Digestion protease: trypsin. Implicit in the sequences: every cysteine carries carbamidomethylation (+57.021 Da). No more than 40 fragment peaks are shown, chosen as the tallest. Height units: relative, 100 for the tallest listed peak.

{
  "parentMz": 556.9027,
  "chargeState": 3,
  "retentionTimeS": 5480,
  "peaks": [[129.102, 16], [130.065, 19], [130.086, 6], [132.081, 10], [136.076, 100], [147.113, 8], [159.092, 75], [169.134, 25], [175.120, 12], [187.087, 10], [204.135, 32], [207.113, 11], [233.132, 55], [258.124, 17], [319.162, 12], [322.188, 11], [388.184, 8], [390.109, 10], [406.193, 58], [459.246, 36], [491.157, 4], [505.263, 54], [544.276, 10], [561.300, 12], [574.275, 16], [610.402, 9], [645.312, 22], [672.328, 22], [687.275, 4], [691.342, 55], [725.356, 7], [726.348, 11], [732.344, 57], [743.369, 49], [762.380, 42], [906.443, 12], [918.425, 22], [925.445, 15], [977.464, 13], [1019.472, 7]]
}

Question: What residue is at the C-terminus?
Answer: Arginine, symbol R.

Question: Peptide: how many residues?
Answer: The peptide has 13 residues.

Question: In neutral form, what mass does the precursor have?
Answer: The neutral mass is 1667.686 Da, from (m/z − 1.00728) × 3.

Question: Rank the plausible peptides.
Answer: M[Oxidation]ICNDTWSADHFR
Estimated confidence: 99%

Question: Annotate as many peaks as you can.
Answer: 175.12 [y(1)], 322.19 [y(2)], 459.25 [y(3)], 574.28 [y(4)], 645.31 [y(5)], 732.34 [y(6)], 918.43 [y(7)], 1019.47 [y(8)], 687.28 [b(6)-CH4SO], 233.13 [a(2)], 390.11 [int CND], 491.16 [int CNDT], 159.09 [imm W]
Probably mixed in: KVNSDQAYAWVSDGK/3 at m/z 556.61, with 147.11 [y(1)], 204.14 [y(2)], 319.16 [y(3)], 406.19 [y(4)], 505.26 [y(5)], 544.28 [b(5)], 691.34 [y(6)], 743.37 [b(7)], 762.38 [y(7)], 925.45 [y(8)]